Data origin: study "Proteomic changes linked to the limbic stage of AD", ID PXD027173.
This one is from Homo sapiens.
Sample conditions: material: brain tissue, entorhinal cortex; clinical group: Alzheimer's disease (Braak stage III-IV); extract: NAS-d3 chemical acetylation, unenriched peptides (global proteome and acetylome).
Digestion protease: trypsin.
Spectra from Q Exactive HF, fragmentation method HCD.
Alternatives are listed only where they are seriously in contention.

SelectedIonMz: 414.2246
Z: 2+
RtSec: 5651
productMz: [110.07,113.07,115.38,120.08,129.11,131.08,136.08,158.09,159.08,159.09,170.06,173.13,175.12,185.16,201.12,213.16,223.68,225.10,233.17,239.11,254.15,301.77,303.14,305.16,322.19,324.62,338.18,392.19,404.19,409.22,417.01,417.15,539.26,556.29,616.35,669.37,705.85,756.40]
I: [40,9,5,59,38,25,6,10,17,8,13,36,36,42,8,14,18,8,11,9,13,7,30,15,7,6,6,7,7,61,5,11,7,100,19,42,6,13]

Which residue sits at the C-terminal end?
R, arginine.

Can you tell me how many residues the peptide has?
The peptide is 7 residues long.

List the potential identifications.
  ASLFSFR - very strong, 99%

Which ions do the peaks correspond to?
556.29 y4, 409.22 y3, 120.08 F immonium, 669.37 y5, 175.12 y1, 173.13 int. SL-CO, 131.08 a2, 159.08 b2, 305.16 y2-NH3, 254.15 b3-H2O, 756.40 y6, 158.09 y1-NH3, 201.12 int. SL, 392.19 y3-NH3, 539.26 y4-NH3, 322.19 y2

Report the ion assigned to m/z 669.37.
m/z: 669.37 | Ion: y5 | Description: the last 5 residues (LFSFR), charge 1+

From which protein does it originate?
Exophilin-5 (EXPH5, Q8NEV8), residues 126 to 132 (other genes whose proteins hold it: 1).